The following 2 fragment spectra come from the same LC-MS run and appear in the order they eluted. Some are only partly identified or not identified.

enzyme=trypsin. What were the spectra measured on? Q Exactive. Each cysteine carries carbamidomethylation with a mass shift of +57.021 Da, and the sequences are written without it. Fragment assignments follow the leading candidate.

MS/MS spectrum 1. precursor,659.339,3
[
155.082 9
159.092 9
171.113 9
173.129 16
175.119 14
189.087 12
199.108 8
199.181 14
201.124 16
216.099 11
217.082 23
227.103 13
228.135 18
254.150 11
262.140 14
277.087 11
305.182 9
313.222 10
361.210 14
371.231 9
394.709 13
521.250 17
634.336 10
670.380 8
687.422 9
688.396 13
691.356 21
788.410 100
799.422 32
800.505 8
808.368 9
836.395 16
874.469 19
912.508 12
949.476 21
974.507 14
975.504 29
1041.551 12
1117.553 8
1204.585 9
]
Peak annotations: 175.119 (y1 +R), 521.250 (y4 +MNT), 634.336 (y5 +L), 691.356 (y6 +G), 788.410 (y7 +P), 394.709 (y7++), 371.231 (b3 +KEL), 670.380 (b6 +DIA), 799.422 (b7 +E), 1041.551 (b9 +VE[Methyl])
Rank 1: KELDIAEVE[Methyl]M[Oxidation]PGLMNTR, probability 45%; else KELDIAE[Methyl]VEM[Oxidation]PGLMNTR, probability 25%
The fragments leave the site open.

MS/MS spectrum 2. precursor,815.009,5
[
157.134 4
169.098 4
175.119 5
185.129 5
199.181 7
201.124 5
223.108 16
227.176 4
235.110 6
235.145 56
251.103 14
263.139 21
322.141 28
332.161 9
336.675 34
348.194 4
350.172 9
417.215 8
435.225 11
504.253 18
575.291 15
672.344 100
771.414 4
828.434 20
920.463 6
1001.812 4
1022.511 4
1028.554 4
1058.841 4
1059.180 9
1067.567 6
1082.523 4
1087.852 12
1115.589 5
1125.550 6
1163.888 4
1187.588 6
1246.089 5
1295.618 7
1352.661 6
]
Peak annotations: 175.119 (y1 +R), 504.253 (y5), 575.291 (y6 +A), 672.344 (y7 +P), 336.675 (y7++), 771.414 (y8 +V), 828.434 (y9 +G), 1028.554 (y11 +SL), 1115.589 (y12 +S), 1058.841 (y30+++), 1087.852 (y31+++ +S), 1125.550 (y32+++ +L), 263.139 (b2 +YV), 350.172 (b3 +S), 332.161 (b3-H2O), 235.145 (a2), 157.134 (int AL-CO), 169.098 (int PA), 185.129 (int AL), 199.181 (int LL-CO), 201.124 (int LS), 223.108 (int SY-CO), 227.176 (int LL), 235.110 (int YA), 251.103 (int SY), 322.141 (int SYA), 348.194 (int YAL), 435.225 (int SYAL), 1059.180 (y30+++ iso1)
Rank 1: YVSYALLSGDSSVLEDRCLNGLKETYSSLGVPASGNAR and a sodium ion in place of a proton (+21.982 Da), position not fixed by the fragments, probability 40%